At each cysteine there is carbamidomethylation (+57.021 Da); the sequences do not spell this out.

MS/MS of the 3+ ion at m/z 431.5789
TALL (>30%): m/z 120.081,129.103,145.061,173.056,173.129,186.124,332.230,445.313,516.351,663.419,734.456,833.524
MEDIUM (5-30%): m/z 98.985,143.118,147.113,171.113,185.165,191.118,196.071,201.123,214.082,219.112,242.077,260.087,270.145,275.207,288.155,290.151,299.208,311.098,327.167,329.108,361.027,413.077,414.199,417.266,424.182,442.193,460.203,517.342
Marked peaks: 120.081 [imm F], 129.103 [y1-H2O], 143.118 [int. VA-CO], 145.061 [a2], 147.113 [y1], 171.113 [int. VA], 173.056 [b2], 173.129 [int. SI-CO], 186.124 [int. GK], 191.118 [int. AF-CO], 201.123 [int. SI], 219.112 [int. AF], 242.077 [b3-H2O], 260.087 [b3], 270.145 [int. SSI-H2O], 275.207 [y2], 288.155 [int. SSI], 290.151 [int. AFA], 299.208 [int. IGK], 329.108 [b4-H2O], 332.230 [y3], 417.266 [y8^2], 442.193 [b5-H2O], 445.313 [y4], 460.203 [b5], 516.351 [y5], 663.419 [y6], 734.456 [y7], 833.524 [y8]
Plausible peptides:
- N[+0.9840]GSSIVAFAIGKK	near certain
PTMs: deamidation on N1
Formula: C58H97N15O18
Precursor mass error: +1.0 ppm
Intensity explained: 86%
Bonds covered: 10 of 12
Observed mass: 1291.715 Da
Order not fixed by the main ion series: N1-G2, S4-I5

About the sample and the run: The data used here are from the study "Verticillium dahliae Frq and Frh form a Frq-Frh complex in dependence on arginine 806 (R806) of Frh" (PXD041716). Species: Verticillium dahliae JR2. Conditions of this sample: strain: JR2; material: mycelium; medium: simulated xylem medium (liquid); time: 2 days. Digested with trypsin. Spectra were acquired by HCD fragmentation; the instrument was Q Exactive HF.